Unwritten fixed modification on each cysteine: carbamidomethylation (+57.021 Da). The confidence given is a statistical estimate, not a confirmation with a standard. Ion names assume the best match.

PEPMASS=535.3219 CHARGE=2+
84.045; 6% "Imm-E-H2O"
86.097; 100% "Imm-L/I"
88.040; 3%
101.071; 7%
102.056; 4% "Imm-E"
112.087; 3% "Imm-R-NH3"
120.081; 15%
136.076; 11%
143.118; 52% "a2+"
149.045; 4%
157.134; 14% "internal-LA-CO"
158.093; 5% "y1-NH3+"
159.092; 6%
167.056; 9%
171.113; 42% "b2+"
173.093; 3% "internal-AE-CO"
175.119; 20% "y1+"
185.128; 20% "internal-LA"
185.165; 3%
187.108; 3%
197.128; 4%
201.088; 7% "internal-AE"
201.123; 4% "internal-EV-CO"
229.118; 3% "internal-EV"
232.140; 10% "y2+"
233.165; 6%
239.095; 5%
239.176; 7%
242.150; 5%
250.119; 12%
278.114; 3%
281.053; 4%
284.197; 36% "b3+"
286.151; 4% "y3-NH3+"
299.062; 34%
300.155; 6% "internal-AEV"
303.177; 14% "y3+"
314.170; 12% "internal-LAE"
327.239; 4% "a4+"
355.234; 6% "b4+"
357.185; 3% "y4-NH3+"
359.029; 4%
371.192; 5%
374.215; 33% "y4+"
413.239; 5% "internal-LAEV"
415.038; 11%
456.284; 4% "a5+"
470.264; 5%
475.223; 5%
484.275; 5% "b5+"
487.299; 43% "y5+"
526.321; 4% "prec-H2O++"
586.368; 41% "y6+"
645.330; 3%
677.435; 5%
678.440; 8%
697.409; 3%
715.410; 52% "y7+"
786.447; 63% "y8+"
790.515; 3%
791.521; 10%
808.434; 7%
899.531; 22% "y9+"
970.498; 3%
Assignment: GILAEVLAAGR (prob. 0.99)
Modified residues: none
Formula: C47H84N14O14
Error: +0.1 ppm
Backbone bonds with an ion: 9 of 10
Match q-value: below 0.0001
Protein match: TetR family transcriptional regulatory protein (FRAAL3563, Q0RJV4)
Taxon: Frankia alni
Observed mass: 1068.629 Da
Residues whose order the peaks leave open: G1-I2

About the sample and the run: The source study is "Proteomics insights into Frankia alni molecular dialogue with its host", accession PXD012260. The biological material was derived from Frankia alni ACN14a. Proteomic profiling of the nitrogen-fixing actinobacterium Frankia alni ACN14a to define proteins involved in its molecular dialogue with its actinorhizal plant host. Experimental condition: strain: ACN14a. The protein sample was treated with trypsin for digestion. The instrument in this experiment was Q Exactive.